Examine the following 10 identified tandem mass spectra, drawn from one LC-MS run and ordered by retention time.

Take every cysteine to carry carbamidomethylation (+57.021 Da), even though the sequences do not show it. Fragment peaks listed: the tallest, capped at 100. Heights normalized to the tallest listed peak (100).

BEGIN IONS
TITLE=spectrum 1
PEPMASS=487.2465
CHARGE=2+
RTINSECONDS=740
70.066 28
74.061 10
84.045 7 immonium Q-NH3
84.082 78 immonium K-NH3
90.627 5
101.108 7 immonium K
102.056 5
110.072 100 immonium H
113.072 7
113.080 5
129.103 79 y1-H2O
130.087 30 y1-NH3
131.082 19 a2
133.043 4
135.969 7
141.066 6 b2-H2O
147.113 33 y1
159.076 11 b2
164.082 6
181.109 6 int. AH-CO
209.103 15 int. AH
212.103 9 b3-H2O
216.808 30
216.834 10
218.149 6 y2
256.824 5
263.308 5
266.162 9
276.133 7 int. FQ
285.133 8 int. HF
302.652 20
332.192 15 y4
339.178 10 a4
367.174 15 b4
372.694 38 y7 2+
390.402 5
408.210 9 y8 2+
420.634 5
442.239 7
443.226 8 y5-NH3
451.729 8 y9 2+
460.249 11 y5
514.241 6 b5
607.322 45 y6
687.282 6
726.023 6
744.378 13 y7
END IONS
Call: ASAHFQGGAK
Confidence in the match: 99%
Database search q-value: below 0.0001
Order not shown by the fragments: none

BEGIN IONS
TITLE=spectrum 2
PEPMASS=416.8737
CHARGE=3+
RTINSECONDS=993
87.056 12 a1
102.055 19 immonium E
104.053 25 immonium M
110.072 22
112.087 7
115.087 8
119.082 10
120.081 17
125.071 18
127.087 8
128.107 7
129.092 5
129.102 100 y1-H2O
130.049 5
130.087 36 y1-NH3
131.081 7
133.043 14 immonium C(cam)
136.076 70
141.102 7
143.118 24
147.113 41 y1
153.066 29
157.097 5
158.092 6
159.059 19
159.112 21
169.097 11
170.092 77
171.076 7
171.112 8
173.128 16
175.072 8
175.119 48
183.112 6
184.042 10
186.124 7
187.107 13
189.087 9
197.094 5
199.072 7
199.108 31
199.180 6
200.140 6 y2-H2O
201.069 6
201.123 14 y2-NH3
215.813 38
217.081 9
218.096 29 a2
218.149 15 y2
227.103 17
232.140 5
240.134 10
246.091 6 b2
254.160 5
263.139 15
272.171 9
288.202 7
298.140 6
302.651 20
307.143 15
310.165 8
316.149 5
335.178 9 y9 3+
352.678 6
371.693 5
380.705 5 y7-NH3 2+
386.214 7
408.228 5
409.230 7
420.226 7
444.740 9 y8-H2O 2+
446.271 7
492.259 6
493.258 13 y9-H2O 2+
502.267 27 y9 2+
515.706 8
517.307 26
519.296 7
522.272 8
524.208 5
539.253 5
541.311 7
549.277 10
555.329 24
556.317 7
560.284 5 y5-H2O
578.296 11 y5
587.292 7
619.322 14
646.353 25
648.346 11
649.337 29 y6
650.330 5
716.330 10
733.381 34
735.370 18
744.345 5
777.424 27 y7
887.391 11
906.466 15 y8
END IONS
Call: NMPEKACSLAK
Confidence in the match: 99%
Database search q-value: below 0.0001
Order not shown by the fragments: N1-M2, C7-L9

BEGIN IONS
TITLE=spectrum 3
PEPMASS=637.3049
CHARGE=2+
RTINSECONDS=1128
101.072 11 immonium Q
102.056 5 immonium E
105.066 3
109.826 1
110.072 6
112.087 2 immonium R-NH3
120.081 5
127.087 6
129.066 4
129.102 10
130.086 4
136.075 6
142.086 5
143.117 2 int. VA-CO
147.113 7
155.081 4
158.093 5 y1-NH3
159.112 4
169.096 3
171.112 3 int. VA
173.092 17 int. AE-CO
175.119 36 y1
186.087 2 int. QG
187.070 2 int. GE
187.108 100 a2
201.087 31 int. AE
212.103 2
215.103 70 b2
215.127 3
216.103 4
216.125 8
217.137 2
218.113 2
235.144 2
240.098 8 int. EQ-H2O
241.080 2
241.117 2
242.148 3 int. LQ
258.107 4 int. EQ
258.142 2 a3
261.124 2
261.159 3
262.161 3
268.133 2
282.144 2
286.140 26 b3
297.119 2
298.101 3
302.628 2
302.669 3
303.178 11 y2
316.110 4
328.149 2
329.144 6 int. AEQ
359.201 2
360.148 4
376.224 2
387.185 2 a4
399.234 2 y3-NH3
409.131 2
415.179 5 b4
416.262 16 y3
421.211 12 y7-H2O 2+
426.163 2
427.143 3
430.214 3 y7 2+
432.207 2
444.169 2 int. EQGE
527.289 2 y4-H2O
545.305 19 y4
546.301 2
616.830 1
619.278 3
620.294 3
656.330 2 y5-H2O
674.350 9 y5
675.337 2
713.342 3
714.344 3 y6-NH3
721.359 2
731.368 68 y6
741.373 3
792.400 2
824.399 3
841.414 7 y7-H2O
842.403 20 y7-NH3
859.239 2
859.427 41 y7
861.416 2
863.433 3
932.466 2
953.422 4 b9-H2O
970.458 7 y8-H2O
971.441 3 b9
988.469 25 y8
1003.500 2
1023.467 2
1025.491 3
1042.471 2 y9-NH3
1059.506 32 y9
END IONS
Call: DVAEQGEELQR
Confidence in the match: 99%
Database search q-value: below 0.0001
Order not shown by the fragments: D1-V2

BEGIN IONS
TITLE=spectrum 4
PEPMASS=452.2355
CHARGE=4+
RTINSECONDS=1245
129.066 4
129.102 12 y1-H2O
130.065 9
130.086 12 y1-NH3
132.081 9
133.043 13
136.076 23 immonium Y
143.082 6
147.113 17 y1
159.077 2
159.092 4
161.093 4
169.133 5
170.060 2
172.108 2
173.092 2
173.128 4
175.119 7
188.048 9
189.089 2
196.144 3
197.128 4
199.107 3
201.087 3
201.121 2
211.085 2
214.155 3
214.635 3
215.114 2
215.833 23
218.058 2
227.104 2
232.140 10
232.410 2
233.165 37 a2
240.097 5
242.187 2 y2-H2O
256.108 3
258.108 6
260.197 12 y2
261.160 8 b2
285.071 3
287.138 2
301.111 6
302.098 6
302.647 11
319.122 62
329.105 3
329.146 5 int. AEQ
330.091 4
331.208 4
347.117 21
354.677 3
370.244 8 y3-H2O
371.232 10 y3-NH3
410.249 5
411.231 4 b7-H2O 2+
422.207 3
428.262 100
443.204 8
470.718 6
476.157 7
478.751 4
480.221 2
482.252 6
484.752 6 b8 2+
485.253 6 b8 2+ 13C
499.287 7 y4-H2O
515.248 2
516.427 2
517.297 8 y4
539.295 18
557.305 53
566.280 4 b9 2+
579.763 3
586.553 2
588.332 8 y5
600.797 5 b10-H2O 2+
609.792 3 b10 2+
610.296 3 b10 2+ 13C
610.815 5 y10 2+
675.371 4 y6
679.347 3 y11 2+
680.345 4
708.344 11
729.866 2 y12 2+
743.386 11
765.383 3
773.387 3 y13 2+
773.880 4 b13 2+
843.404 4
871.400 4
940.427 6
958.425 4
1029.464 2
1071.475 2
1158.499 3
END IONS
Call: FISTHRPEYSAEQIK
Confidence in the match: 99%
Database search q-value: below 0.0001
Order not shown by the fragments: F1-I2, R6-E8, E12-Q13
Looks chimeric with: CWEPVGR (2+, m/z 452.21): 175.119 y1; 232.140 y2; 331.208 y3; 347.117 b2; 428.262 y4; 476.157 b3; 557.305 y5; 743.386 y6

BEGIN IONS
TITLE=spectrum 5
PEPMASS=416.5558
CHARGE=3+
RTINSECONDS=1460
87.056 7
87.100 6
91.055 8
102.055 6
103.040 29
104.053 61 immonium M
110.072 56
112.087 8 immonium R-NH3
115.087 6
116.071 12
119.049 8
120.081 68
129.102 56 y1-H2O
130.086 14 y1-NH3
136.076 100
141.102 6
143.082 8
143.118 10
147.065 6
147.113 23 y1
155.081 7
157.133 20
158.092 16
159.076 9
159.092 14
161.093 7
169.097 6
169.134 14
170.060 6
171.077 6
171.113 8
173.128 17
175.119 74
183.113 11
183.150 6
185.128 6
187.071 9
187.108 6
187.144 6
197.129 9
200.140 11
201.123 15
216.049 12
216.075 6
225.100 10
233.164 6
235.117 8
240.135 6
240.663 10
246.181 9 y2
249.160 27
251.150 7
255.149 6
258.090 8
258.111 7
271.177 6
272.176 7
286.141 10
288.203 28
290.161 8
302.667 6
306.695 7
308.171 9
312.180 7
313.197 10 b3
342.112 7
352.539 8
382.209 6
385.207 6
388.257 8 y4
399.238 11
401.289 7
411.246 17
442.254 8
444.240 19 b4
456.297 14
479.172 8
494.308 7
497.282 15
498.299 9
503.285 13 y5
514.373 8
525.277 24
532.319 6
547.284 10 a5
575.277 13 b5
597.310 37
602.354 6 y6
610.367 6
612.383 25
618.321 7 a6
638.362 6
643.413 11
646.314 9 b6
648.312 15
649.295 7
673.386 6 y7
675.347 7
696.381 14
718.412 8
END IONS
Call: RGVMMAVDAAVK
Confidence in the match: 90%
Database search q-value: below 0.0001
Order not shown by the fragments: R1-V3

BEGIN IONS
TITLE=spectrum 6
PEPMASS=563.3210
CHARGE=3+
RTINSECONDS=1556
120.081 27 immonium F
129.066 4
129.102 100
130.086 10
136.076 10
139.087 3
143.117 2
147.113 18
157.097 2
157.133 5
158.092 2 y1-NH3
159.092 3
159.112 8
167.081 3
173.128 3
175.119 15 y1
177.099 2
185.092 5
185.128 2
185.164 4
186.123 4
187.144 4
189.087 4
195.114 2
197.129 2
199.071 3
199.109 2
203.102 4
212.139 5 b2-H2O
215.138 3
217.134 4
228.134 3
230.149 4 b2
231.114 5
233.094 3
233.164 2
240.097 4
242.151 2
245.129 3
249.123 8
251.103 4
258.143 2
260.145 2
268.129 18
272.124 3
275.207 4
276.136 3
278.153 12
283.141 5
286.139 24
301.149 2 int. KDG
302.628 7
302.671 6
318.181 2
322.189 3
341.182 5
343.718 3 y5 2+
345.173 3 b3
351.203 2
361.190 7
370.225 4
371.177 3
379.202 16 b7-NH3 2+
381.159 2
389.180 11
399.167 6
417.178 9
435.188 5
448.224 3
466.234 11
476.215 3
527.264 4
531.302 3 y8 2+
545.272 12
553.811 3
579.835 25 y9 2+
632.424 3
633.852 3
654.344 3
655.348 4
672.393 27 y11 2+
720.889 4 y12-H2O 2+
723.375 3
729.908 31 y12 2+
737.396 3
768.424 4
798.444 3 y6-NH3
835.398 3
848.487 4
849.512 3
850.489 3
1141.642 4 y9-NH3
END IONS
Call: TKDGKPFVELLRER
Confidence in the match: 90%
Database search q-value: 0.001
Order not shown by the fragments: T1-K2, G4-K5, F7-E9, L10-E13

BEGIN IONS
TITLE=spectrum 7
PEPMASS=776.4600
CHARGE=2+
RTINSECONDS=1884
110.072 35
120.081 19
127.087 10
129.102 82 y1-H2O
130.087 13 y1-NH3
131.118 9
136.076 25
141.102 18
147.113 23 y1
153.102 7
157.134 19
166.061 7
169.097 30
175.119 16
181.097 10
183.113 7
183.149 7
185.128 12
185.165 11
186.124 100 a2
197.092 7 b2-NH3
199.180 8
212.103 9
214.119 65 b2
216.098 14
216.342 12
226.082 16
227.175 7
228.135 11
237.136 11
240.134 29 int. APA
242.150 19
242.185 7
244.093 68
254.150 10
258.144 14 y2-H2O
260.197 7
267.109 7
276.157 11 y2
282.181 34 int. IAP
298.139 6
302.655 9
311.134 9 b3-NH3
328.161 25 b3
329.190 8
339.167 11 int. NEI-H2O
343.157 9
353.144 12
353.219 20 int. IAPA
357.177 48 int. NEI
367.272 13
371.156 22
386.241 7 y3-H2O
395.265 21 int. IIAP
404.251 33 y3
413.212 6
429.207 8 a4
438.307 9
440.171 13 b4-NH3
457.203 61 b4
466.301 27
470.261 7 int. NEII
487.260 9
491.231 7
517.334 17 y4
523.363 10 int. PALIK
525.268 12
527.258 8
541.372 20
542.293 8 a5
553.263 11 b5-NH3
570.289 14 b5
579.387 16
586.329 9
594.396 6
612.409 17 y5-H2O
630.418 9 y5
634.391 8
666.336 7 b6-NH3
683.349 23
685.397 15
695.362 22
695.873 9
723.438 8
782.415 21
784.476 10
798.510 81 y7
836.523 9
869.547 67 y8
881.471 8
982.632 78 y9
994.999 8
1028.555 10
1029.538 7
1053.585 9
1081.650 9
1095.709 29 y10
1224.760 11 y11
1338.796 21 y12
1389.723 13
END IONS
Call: NVNEIIAPALIKEK
Confidence in the match: 99%
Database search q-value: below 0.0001
Order not shown by the fragments: N1-V2, P8-A9

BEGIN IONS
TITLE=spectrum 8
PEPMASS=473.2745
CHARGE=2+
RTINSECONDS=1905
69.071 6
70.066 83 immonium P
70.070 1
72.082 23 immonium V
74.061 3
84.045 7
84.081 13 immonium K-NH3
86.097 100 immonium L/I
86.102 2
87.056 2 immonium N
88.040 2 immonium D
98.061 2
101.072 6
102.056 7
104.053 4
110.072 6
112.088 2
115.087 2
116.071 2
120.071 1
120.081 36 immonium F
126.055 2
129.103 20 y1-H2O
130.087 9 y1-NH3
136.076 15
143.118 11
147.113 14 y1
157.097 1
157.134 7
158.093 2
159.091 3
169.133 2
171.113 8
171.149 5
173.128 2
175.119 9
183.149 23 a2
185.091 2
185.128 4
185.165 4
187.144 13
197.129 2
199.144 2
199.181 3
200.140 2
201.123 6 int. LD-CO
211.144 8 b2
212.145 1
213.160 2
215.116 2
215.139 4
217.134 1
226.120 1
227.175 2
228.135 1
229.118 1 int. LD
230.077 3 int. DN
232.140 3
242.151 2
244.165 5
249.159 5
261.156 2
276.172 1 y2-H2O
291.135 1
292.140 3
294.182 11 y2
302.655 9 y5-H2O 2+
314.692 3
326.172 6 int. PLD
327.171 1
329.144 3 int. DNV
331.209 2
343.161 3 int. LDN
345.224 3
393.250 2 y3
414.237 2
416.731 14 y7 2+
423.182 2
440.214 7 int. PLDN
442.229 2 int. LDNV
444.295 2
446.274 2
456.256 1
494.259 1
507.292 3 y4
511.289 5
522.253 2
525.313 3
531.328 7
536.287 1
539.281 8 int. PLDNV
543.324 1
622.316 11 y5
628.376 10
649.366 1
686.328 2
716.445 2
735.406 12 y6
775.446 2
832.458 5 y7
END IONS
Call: IPLDNVFK
Confidence in the match: 99%
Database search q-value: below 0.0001
Order not shown by the fragments: none

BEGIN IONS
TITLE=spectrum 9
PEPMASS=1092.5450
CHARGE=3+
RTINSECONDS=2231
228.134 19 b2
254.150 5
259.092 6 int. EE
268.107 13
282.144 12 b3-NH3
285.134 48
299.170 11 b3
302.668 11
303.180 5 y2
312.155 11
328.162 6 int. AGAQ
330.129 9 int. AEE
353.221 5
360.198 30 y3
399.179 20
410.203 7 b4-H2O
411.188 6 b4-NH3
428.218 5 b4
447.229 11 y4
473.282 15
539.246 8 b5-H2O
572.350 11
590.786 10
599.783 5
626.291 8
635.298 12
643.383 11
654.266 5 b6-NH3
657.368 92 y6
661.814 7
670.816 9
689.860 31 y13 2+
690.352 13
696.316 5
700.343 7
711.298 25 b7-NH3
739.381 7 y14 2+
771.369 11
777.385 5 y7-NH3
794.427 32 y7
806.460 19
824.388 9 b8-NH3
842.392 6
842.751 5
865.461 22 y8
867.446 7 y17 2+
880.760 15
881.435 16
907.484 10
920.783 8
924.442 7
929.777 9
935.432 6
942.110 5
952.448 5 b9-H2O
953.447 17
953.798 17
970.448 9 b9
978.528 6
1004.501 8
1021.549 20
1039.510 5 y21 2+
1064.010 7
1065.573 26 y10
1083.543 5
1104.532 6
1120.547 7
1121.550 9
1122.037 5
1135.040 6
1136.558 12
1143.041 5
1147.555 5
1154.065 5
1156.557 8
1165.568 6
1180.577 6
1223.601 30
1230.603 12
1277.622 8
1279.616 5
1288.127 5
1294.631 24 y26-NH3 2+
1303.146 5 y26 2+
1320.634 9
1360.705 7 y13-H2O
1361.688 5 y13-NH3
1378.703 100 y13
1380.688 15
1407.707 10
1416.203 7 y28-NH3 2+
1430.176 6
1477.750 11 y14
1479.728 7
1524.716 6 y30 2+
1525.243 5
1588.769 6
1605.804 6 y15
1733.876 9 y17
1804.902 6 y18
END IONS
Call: QVAEENGLEVEAAMAGAQVPTDSIAHPISGQR
Confidence in the match: 90%
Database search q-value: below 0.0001
Order not shown by the fragments: Q1-V2, E5-N6, G7-E9, V10-E11, A12-M14, G16-A17, P20-D22, S23-I24, P27-I28, Q31-R32

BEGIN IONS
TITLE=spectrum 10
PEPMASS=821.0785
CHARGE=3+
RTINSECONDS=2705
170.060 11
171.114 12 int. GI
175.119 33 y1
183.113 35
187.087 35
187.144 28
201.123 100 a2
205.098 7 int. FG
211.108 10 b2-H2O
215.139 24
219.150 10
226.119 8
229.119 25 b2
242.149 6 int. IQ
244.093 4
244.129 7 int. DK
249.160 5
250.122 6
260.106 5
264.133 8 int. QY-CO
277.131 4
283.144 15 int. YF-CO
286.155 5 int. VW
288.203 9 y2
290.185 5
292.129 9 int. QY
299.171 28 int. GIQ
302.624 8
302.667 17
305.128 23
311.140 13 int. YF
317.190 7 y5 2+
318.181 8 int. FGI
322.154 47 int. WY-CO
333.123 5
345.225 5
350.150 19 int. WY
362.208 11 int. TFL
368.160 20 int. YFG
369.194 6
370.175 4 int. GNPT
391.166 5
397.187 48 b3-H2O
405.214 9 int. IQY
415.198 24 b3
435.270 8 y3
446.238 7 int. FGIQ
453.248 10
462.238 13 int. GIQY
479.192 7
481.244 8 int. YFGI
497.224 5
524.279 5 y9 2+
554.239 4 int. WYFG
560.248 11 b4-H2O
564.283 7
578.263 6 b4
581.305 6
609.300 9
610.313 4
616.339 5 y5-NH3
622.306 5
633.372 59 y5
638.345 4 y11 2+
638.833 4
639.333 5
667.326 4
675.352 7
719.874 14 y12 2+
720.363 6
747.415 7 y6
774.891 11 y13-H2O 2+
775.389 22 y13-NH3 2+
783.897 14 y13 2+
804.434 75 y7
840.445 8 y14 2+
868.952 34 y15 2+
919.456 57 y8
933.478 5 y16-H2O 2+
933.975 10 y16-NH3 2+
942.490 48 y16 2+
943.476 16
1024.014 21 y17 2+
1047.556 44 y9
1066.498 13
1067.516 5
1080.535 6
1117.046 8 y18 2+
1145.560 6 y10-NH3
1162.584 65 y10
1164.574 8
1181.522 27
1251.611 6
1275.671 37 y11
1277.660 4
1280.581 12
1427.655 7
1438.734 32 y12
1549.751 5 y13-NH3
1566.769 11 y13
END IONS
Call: EVWYFGIQYIDKDGNPTFLR
Confidence in the match: 99%
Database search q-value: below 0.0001
Order not shown by the fragments: E1-V2, P16-T17

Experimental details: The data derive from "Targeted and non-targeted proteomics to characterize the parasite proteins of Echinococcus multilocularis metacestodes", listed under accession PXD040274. The sample was sourced from Echinococcus multilocularis. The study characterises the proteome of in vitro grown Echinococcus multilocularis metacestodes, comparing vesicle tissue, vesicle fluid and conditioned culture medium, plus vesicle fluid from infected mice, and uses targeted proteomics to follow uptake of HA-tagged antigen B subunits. Enzyme used for proteolysis: trypsin. Precursors were fragmented using HCD.